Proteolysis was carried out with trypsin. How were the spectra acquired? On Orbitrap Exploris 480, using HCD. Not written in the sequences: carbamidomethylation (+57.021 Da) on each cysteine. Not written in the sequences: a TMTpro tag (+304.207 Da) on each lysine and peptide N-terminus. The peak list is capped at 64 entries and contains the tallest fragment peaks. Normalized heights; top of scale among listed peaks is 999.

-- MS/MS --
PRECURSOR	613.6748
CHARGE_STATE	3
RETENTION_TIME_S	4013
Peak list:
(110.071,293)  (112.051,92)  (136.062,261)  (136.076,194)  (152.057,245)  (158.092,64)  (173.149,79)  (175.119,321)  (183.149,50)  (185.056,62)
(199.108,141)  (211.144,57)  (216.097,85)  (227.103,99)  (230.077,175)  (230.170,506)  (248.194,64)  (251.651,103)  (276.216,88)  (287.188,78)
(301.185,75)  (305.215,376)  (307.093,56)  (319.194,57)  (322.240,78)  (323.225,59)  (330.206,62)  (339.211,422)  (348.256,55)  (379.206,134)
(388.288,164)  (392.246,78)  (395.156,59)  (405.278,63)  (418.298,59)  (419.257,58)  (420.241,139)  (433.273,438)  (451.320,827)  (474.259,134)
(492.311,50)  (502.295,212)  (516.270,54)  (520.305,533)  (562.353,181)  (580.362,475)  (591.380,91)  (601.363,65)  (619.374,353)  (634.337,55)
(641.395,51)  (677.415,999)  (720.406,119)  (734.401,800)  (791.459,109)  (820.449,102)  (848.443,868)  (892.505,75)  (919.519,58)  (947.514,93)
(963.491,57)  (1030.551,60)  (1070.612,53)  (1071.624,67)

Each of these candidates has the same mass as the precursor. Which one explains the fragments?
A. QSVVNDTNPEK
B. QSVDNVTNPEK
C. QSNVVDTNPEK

Candidate B, QSVDNVTNPEK.

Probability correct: 99%
Labelled peaks: 199.108 int PE-CO, 216.097 int TN, 227.103 int PE, 230.077 int DN, 305.215 cleaved tag, 330.206 y3-H2O 2+, 339.211 y3 2+, 405.278 a1, 433.273 b1, 451.320 y1, 492.311 a2, 502.295 b2-H2O, 520.305 b2, 562.353 y2-H2O, 580.362 y2, 591.380 a3, 601.363 b3-H2O, 619.374 b3, 677.415 y3, 734.401 b4, 791.459 y4, 820.449 a5, 848.443 b5, 892.505 y5, 919.519 a6, 947.514 b6, 1030.551 b7-H2O